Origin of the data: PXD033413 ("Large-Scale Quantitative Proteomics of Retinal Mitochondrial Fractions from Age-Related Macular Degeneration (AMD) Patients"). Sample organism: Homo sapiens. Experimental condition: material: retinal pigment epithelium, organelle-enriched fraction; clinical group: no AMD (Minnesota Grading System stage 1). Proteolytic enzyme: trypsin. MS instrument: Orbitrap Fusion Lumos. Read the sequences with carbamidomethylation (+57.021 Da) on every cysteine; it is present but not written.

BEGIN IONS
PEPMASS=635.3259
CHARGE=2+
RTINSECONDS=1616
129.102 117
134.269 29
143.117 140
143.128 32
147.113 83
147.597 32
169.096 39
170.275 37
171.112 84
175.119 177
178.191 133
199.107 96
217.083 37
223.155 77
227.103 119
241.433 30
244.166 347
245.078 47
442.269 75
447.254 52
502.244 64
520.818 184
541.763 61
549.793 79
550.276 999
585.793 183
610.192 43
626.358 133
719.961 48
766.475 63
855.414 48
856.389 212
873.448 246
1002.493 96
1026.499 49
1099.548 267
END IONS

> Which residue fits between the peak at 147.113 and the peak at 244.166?
The interval measures 97.053 and matches proline (P), residue mass 97.053.

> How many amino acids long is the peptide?
It has 11 residues.

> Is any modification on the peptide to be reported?
None.

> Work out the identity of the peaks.
147.113 y1 +K; 244.166 y2 +P; 873.448 y7; 1002.493 y8 +E; 1099.548 y9 +P; 550.276 y9(2+); 585.793 y10(2+) +A; 171.112 b2 +VA; 1026.499 b9; 129.102 y1-H2O; 541.763 y9-NH3(2+); 143.117 a2; 169.096 internal-AP; 199.107 internal-PE-CO; 227.103 internal-PE

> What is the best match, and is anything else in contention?
VAPEGWKEEPK
P(correct): 99%

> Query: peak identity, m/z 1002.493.
The peak at m/z 1002.493 is y8: the last 8 residues (EGWKEEPK), charge 1+.

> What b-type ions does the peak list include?
b2 and b9.